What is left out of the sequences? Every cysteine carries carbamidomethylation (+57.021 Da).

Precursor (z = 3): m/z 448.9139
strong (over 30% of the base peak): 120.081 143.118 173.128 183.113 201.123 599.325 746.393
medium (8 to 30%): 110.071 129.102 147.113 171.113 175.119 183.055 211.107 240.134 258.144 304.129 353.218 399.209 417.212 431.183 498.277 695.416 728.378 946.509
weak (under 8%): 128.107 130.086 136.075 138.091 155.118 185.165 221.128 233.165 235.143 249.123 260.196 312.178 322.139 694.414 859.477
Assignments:
y1 +R	175.119
y2 +H	312.178
y3 +S	399.209
y4 +V	498.277
y5 +T	599.325
y6 +F	746.393
y7 +L	859.477
y6-H2O	728.378
b2-H2O	211.107
a2	201.123
a3	258.144
int. GI-CO	143.118
int. GI	171.113
int. FT-CO	221.128
int. FT	249.123
imm H	110.071
imm F	120.081
Assignment: EVGISLFTVSHR, almost certain
PTMs: none
Elemental formula: C60H97N17O18
Mass error: +0.1 ppm
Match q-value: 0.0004
Measured neutral mass: 1343.720 Da
Order taken from the database: E1-S5

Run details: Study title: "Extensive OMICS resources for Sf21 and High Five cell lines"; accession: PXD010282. The study covers Spodoptera frugiperda and Trichoplusia ni. Experimental condition: strain: Sf21; material: cells; extract: tryptic peptides, high pH reversed-phase prefractionated; method: MaxQuant Andromeda peak list, HCD FTMS. The digest was prepared with trypsin. Fragment m/z values are singly charged equivalents where a charge could be assigned, and as recorded otherwise.